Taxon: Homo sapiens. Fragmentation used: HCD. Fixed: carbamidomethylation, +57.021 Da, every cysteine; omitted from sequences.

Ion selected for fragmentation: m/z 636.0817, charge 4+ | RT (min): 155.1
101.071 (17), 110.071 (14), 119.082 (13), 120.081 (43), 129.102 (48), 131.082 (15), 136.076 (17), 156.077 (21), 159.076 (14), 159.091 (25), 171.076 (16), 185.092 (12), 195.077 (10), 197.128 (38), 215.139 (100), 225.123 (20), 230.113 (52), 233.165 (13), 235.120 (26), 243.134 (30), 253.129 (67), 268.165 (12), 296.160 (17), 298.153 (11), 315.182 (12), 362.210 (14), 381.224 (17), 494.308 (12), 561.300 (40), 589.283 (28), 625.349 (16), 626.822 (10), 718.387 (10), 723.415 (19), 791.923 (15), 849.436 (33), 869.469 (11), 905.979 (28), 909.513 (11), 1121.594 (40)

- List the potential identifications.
  * ELASTTQIDFWKPDSVTQIKPH - very strong

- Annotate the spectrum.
  - 156.077: y_1
- 253.129: y_2
- 381.224: y_3
- 494.308: y_4
- 723.415: y_6
- 362.210: y_6++
- 909.513: y_8
- 1121.594: y_10
- 561.300: y_10++
- 625.349: y_11++
- 718.387: y_12++
- 791.923: y_13++
- 849.436: y_14++
- 905.979: y_15++
- 243.134: b_2
- 235.120: y_2-H2O
- 225.123: b_2-H2O
- 296.160: b_3-H2O
- 215.139: a_2
- 131.082: internal AS-CO
- 159.076: internal AS
- 230.113: internal TQ
- 315.182: internal WK
- 101.071: immonium Q
- 110.071: immonium H
- 120.081: immonium F
- 159.091: immonium W

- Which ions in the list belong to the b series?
  b2.